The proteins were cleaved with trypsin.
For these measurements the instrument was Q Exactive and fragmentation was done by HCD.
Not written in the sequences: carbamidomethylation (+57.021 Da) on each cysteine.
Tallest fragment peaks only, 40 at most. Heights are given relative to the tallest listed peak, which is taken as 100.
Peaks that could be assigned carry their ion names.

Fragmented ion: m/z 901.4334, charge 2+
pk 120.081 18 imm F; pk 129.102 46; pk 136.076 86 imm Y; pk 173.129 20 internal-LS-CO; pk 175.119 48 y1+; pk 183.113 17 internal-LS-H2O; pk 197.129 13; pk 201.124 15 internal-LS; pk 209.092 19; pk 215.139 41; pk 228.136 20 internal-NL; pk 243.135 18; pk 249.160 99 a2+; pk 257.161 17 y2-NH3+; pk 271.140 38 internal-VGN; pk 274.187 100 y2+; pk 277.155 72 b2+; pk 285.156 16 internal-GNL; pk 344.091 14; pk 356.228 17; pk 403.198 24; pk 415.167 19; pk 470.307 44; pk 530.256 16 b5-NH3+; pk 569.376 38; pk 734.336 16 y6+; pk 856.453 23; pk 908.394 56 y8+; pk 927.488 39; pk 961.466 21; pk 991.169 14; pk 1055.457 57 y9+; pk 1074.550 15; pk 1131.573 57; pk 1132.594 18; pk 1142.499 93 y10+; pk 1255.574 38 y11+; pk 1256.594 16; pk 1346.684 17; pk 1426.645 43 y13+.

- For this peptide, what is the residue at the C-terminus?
  R, arginine.

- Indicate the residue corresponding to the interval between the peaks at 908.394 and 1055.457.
  Taking the difference yields 147.063, in agreement with phenylalanine (F), residue mass 147.068.

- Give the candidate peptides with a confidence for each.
  LYVGNLSFSSTEDDVR - confident

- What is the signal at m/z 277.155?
  The peak at m/z 277.155 is b2+: the first 2 residues (LY), charge 1+.

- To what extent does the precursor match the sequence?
  Error in ppm: -0.4 (calculated m/z 901.4338).